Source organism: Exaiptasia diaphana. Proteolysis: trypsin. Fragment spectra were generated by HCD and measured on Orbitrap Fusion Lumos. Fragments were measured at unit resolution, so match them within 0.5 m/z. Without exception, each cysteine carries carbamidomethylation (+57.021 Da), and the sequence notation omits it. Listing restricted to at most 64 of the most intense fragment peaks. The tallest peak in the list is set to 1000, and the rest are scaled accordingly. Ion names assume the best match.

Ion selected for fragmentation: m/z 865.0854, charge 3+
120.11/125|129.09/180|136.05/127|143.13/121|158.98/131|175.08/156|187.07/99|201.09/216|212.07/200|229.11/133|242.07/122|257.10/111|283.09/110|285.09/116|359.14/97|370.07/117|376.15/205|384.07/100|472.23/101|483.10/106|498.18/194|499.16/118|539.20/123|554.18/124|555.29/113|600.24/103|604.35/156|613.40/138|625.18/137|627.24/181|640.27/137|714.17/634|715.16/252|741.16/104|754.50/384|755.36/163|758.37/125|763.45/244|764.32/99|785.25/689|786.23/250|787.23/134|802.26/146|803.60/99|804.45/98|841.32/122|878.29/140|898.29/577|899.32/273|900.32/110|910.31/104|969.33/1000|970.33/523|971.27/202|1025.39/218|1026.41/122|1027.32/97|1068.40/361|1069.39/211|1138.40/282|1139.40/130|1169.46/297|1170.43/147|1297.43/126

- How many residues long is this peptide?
  Number of residues: 22.

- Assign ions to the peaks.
  y8 969.33, y6 785.25, y5 714.17, y7 898.29, y8+i 970.33, b13-H2O²⁺ 754.50, y9 1068.40, y10 1169.46, b9 1138.40, y7+i 899.32, y5+i 715.16, y6+i 786.23, b13²⁺ 763.45, b8 1025.39, a2 201.09, y9+i 1069.39, b3 376.15, y3 498.18, y4 627.24, y1 175.08, y10+i 1170.43, b7 878.29, b10²⁺ 613.40, b2 229.11, b9+i 1139.40, immonium Y 136.05, y11 1297.43, immonium F 120.11, b4 539.20, b8+i 1026.41

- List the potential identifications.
  DIM[Oxidation]YKPNFISAQTVALASEYCR - near certain, 99%

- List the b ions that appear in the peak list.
  b2, b3, b4, b7, b8, b9, b10 and b13.